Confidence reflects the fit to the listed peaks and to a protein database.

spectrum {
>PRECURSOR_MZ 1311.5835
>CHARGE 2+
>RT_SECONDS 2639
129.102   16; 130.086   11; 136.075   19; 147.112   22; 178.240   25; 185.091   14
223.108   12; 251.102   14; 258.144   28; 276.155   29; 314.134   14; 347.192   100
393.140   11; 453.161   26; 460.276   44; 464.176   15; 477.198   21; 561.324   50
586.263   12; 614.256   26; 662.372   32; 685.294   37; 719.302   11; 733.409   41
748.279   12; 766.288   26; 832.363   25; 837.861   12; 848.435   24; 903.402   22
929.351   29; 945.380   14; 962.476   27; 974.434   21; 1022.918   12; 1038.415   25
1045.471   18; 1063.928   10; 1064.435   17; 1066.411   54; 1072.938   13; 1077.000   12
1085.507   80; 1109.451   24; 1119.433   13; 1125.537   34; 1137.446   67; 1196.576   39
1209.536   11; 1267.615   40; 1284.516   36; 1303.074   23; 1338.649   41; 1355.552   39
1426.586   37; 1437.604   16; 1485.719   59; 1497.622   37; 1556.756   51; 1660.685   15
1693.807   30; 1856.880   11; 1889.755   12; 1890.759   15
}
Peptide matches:
- YSSDPSEYHAFAAAYNDATTIAEK (confidence 0.99)
Modified residues: none | Chemical formula: C116H164N28O42 | Calculated monoisotopic mass: 2621.1558 Da | Intensity explained: 88% | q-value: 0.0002 | Observed mass: 2621.152 Da
Ions assigned: [(129.102, "y1-18"), (130.086, "y1-17"), (136.075, "Imm-Y"), (147.112, "y1"), (185.091, "int PS"), (223.108, "a2"), (251.102, "b2"), (258.144, "y2-18"), (276.155, "y2"), (314.134, "int PSE"), (347.192, "y3"), (393.140, "int YND"), (453.161, "b4"), (460.276, "y4"), (464.176, "int AYND"), (477.198, "int PSEY"), (561.324, "y5"), (614.256, "int PSEYH"), (662.372, "y6"), (685.294, "int PSEYHA"), (733.409, "y7"), (748.279, "b7-18"), (766.288, "b7"), (848.435, "y8"), (929.351, "b8"), (945.380, "b17^2"), (962.476, "y9"), (1022.918, "b19-17^2"), (1038.415, "a9"), (1066.411, "b9"), (1072.938, "b20-18^2"), (1077.000, "y20-17^2"), (1085.507, "y20^2"), (1109.451, "a10"), (1119.433, "b10-18"), (1125.537, "y10"), (1137.446, "b10"), (1196.576, "y11"), (1267.615, "y12"), (1284.516, "b11"), (1303.074, "prec-17^2"), (1338.649, "y13"), (1355.552, "b12"), (1426.586, "b13"), (1485.719, "y14"), (1497.622, "b14"), (1556.756, "y15"), (1660.685, "b15"), (1693.807, "y16"), (1856.880, "y17"), (1889.755, "b17"), (1890.759, "b17 13C")]

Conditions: Origin (species): Prevotella intermedia ATCC 25611 = DSM 20706. Sample conditions: strain: ATCC 25611; medium: brain-heart infusion and tryptic soy broth with hemin, vitamin K and cysteine; time: 24 h growth. enzyme=trypsin. For these measurements the instrument was Orbitrap Fusion Lumos and fragmentation was done by HCD.